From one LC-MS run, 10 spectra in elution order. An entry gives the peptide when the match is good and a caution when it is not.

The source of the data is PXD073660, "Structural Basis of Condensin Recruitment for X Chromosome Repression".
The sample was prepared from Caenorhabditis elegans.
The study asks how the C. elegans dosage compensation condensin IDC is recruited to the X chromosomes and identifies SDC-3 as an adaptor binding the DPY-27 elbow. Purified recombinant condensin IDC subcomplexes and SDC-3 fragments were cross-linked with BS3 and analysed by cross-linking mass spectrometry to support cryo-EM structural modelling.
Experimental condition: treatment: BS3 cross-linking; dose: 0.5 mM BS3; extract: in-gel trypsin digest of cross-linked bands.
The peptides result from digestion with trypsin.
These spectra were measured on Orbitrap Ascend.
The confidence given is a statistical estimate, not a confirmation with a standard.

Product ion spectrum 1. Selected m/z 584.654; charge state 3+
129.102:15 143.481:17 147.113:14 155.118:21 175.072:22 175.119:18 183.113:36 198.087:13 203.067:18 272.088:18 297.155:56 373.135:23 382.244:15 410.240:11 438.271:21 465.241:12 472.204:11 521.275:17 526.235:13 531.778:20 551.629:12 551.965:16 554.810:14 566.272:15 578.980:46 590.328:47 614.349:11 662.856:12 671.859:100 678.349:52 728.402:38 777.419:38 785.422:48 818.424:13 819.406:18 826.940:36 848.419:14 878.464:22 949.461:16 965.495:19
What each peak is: none made
What it could be: none found

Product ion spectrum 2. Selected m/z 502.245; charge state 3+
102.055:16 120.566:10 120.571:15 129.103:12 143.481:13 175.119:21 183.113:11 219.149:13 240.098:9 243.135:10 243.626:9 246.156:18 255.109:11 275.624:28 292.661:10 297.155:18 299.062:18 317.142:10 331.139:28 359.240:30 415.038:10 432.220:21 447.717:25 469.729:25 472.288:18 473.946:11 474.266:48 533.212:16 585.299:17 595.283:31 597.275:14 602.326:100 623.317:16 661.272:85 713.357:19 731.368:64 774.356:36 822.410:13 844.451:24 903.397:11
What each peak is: 175.119 is y1 +R | 246.156 is y2 +A | 359.240 is y3 +I | 474.266 is y4 +D | 602.326 is y5 +Q | 731.368 is y6 +E | 844.451 is y7 +L | 533.212 is b4 | 661.272 is b5 +Q | 331.139 is b5++ | 774.356 is b6 +L | 903.397 is b7 +E | 585.299 is y5-NH3 | 292.661 is y5-H2O++ | 713.357 is y6-H2O | 597.275 is b5-CH4SO | 243.135 is LE internal | 102.055 is imm(E)
What it could be:
- (+57.02)-DRM(+15.99)GQLEQDIAR (60%)
- D(+57.02)RM(+15.99)GQLEQDIAR (10%)
- other (30%)
These differ only in where the modification sits.

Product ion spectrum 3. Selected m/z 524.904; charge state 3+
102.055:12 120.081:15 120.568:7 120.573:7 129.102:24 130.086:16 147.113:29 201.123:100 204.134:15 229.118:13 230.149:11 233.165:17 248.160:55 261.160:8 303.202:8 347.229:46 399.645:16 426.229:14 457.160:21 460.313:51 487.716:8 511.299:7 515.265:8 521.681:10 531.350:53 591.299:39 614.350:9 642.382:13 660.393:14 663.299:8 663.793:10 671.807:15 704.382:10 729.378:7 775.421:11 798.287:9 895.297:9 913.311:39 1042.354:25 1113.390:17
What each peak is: 147.113 is y1 +K | 248.160 is y2 +T | 347.229 is y3 +V | 460.313 is y4 +L | 531.350 is y5 +A | 660.393 is y6 +E | 775.421 is y7 +D | 229.118 is b2 +DI | 798.287 is b7 | 913.311 is b8 +D | 1042.354 is b9 +E | 1113.390 is b10 +A | 129.102 is y1-H2O | 130.086 is y1-NH3 | 230.149 is y2-H2O | 642.382 is y6-H2O | 663.793 is y12-H2O++ | 895.297 is b8-H2O | 201.123 is a2 | 102.055 is imm(E)
What it could be:
- DIQSQSDDEALVTK + an aluminium ion in place of three protons (+23.958 Da) (site open) (90%)

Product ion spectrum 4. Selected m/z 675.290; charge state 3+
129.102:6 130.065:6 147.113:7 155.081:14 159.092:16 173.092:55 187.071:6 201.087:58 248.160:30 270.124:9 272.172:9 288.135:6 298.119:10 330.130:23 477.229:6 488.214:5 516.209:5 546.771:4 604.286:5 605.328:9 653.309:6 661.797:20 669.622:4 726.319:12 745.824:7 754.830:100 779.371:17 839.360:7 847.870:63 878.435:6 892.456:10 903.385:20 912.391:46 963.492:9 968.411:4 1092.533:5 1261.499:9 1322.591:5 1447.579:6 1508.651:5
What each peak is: none made
What it could be: unassigned

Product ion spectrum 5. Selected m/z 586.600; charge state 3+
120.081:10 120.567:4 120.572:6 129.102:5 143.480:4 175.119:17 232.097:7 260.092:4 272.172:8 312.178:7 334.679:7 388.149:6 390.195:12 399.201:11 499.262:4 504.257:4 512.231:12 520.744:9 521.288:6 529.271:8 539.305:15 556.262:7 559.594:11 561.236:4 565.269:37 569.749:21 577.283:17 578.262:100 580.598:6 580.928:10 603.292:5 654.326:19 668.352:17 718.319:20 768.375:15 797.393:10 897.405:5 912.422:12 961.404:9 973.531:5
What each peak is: 175.119 is y1 +R | 521.288 is y3 +W(+31.99)K | 668.352 is y4 +F | 334.679 is y4++ | 797.393 is y5 +E | 399.201 is y5++ | 912.422 is y6 +D | 520.744 is y7++ +Q | 578.262 is y8++ +D | 603.292 is b5 | 718.319 is b6 +D | 961.404 is b8 +QD | 504.257 is y3-NH3 | 390.195 is y5-H2O++ | 512.231 is y7-NH3++ | 569.749 is y8-NH3++ | 654.326 is b6-CH4SO | 897.405 is b8-CH4SO | 565.269 is precursor-CH4SO+++ | 580.598 is precursor-H2O+++ | 580.928 is precursor-NH3+++ | 120.081 is imm(F)
What it could be:
- M(+15.99)GRIEDQDEFW(+31.99)KR (90%)

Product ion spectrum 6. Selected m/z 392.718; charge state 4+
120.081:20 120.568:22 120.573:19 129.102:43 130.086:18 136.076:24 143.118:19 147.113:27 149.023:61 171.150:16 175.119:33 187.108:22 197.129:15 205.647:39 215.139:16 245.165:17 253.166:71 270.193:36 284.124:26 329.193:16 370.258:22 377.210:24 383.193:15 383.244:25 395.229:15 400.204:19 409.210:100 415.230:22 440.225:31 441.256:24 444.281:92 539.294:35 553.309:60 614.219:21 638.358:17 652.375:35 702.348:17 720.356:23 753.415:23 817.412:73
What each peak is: 147.113 is y1 +K | 720.356 is y6 | 817.412 is y7 +P | 409.210 is y7++ | 270.193 is b2 +IR | 553.309 is b5 +PAD | 652.375 is b6 +V | 129.102 is y1-H2O | 130.086 is y1-NH3 | 444.281 is y4-CH4SO | 702.348 is y6-H2O | 753.415 is y7-CH4SO | 377.210 is y7-CH4SO++ | 400.204 is y7-H2O++ | 253.166 is b2-NH3 | 175.119 is b3-H2O++ | 197.129 is VP internal | 284.124 is PAD internal | 383.193 is PADV internal | 440.225 is RPAD internal
What it could be:
- IRPADVVPET(-18.01)IM(+15.99)TK (15%)
- IRPADVVPETIM(+15.99)T(-18.01)K (15%)
- IRPADVVPE(-18.01)TIM(+15.99)TK (10%)
- other (60%)
These differ only in where the modification sits.

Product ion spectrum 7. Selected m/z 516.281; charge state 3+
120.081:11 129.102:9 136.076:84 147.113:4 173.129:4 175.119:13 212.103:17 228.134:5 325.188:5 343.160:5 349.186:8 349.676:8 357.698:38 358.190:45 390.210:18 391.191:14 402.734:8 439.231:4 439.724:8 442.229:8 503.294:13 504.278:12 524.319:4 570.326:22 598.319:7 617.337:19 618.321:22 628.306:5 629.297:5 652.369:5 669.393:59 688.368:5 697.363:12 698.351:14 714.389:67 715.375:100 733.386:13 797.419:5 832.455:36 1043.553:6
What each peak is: 175.119 is y1 +R | 391.191 is y3 +SQ(+0.98) | 504.278 is y4 +I | 618.321 is y5 +N | 715.375 is y6 +P | 358.190 is y6++ | 439.724 is y7++ +Y | 570.326 is b5 | 669.393 is b6 +V | 832.455 is b7 +Y | 1043.553 is b9 +PN | 697.363 is y6-H2O | 698.351 is y6-NH3 | 349.186 is y6-H2O++ | 349.676 is y6-NH3++ | 325.188 is b3-NH3 | 652.369 is b6-NH3 | 212.103 is PN internal | 228.134 is NL internal | 343.160 is NLD internal | 442.229 is NLDV internal | 136.076 is imm(Y)
What it could be:
- VKNLDVYPNISQ(+0.98)R (50%)
- VKNLDVYPNISQR picked at isotope +1 (25%)
- VKNLDVYPN(+0.98)ISQR (20%)

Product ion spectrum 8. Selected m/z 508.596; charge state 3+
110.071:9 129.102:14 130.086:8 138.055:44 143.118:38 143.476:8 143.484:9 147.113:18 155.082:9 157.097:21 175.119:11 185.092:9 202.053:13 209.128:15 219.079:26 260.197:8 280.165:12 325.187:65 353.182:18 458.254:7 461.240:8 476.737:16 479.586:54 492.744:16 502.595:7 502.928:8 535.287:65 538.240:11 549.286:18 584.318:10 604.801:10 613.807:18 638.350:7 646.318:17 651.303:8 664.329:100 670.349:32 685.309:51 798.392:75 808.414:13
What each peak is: 147.113 is y1 +K | 260.197 is y2 +I | 651.303 is y5 +EDM(+15.99) | 492.744 is y8++ +HT(-18.01)I | 549.286 is y9++ +I | 613.807 is y10++ +E | 670.349 is y11++ +L | 479.586 is y12+++ +P | 185.092 is b2 +SP | 129.102 is y1-H2O | 130.086 is y1-NH3 | 604.801 is y10-H2O++ | 638.350 is y11-CH4SO++ | 280.165 is b3-H2O | 157.097 is a2 | 502.595 is precursor-H2O+++ | 110.071 is imm(H) | 502.928 is precursor-H2O+++ 13C
What it could be:
- SPLEIHT(-18.01)IEDM(+15.99)IK (80%)
- other (20%)

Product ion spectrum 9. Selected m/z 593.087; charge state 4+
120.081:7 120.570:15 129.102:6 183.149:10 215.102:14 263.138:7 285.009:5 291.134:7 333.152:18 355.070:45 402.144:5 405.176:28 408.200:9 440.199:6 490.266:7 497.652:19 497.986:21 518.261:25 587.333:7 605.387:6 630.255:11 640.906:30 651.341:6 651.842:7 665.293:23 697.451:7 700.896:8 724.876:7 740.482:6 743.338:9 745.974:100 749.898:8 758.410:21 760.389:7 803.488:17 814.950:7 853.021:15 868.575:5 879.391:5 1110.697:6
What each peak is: 740.482 is y6 | 868.575 is y7 +K | 1110.697 is y9 +EI | 605.387 is y10++ +V | 640.906 is y11++ +A | 697.451 is y12++ +I | 745.974 is y13++ +P | 497.652 is y13+++ | 803.488 is y14++ +D | 853.021 is y15++ +V | 291.134 is b2 +(+26.02)-TY | 405.176 is b3 +N | 518.261 is b4 +I | 665.293 is b5 +M(+15.99) | 879.391 is b7 +VD | 129.102 is y1-H2O | 263.138 is a2 | 490.266 is a4 | 215.102 is VD internal | 497.986 is y13+++ 13C
What it could be:
- (+26.02)-TYNIM(+15.99)VDPIAVEIKNRPILK (85%)
- other (15%)

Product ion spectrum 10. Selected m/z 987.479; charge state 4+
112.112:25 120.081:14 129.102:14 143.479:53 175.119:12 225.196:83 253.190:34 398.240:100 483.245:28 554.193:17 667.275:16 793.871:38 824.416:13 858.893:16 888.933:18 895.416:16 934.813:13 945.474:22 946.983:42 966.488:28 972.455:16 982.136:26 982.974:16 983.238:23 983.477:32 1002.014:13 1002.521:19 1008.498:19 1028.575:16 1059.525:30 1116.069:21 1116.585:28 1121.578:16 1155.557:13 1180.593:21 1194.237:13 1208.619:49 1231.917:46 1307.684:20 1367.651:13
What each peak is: 398.240 is y4 | 1028.575 is y9 | 824.416 is y14++ | 888.933 is y15++ +E | 945.474 is y16++ +I | 1002.014 is y17++ +I | 1059.525 is y18++ +D | 1116.069 is y19++ +L | 1180.593 is y20++ +E | 858.893 is b15++ | 129.102 is y1-H2O | 966.488 is b8-H2O | 982.974 is precursor-H2O++++ | 1002.521 is y17++ 13C
What it could be:
- IIDDLENK(+43.01)TMADNAELDIIESAWM(+15.99)QPEKLYPPGK (20%)
- (+43.01)-IIDDLENKTMADNAELDIIESAWM(+15.99)QPEKLYPPGK (10%)
- other (70%)
These differ only in where the modification sits.